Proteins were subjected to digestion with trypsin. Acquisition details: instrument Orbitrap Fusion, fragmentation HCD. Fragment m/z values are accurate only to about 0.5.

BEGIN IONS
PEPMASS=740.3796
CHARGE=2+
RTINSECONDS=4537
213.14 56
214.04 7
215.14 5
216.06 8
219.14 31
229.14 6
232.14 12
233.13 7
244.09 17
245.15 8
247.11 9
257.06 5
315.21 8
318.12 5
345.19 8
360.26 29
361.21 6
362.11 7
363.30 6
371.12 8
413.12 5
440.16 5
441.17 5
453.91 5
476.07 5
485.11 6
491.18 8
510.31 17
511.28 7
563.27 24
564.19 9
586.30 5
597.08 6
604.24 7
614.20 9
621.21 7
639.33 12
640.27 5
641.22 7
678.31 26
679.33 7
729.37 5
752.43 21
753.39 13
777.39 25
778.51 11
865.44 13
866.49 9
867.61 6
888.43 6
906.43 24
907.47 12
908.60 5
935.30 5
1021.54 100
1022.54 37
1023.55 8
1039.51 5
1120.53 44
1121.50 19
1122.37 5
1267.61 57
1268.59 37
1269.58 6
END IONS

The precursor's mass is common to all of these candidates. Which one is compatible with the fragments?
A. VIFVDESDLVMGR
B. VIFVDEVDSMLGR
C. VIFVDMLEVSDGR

Option B.

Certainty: very strong, 99%
Identified fragments: 232.14 y2, 345.19 y3, 563.27 y5, 678.31 y6, 777.39 y7, 906.43 y8, 453.91 y8^2, 1021.54 y9, 1120.53 y10, 1267.61 y11, 213.14 b2, 360.26 b3, 888.43 y8-H2O, 361.21 b3 iso1, 564.19 y5 iso1, 679.33 y6 iso1, 778.51 y7 iso1, 907.47 y8 iso1, 1022.54 y9 iso1, 1121.50 y10 iso1, 1268.59 y11 iso1